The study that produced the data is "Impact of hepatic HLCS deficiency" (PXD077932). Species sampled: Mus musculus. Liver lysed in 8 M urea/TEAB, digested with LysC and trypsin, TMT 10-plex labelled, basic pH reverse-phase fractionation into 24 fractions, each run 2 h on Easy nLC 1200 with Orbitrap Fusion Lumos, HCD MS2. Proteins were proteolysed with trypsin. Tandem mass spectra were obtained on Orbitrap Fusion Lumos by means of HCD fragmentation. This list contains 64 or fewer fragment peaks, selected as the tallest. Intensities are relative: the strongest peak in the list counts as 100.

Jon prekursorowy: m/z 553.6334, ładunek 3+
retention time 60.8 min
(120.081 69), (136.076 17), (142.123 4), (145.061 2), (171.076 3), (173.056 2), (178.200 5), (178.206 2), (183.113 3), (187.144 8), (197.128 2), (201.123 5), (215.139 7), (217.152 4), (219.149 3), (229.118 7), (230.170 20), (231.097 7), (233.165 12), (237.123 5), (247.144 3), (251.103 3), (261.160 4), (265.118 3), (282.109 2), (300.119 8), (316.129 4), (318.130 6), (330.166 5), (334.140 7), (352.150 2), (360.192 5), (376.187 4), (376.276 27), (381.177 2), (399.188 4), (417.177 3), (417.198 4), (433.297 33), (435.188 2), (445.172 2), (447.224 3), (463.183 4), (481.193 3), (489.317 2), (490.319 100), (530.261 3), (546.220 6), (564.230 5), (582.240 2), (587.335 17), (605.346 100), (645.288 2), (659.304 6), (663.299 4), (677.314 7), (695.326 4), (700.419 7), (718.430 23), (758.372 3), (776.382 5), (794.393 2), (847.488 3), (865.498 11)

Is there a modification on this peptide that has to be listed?
Yes, report a TMT 6/10/11-plex tag on K13.

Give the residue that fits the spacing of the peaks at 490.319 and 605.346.
With a residue mass of 115.027, aspartate (D) matches the gap of 115.027.

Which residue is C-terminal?
Residue: lysine (K).

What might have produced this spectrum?
LTYSTEVFLDGGK(tmt)
Chance of being right: 99%
Also possible: -

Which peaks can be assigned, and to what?
imm. F (120.081), imm. Y (136.076), internal-DG-CO (145.061), internal-DG (173.056), a2 (187.144), b2-H2O (197.128), internal-EV-CO (201.123), b2 (215.139), y2++ (217.152), internal-VF-CO (219.149), internal-EV (229.118), cleaved tag (230.170), internal-TE (231.097), internal-FL-CO (233.165), internal-TY-CO (237.123), internal-VF (247.144), internal-YS (251.103), internal-FL (261.160), internal-TY (265.118), internal-STE-H2O (300.119), internal-STE (318.130), internal-TEV (330.166), internal-TYS-H2O (334.140), internal-TYS (352.150), b3-H2O (360.192), internal-EVF (376.187), y1 (376.276), internal-STEV (417.198), y2 (433.297), b4-H2O (447.224), internal-YSTE (481.193), y3 (490.319), y4-H2O (587.335), y4 (605.346), b6-H2O (677.314), b6 (695.326), y5-H2O (700.419), y5 (718.430), b7-H2O (776.382), b7 (794.393), y6-H2O (847.488), y6 (865.498)

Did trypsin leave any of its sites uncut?
None present.

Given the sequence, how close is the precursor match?
The calculated m/z equals 553.6328; accordingly, the error equals +1.1 ppm.

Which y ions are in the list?
y1, y2, y3, y4, y5 and y6.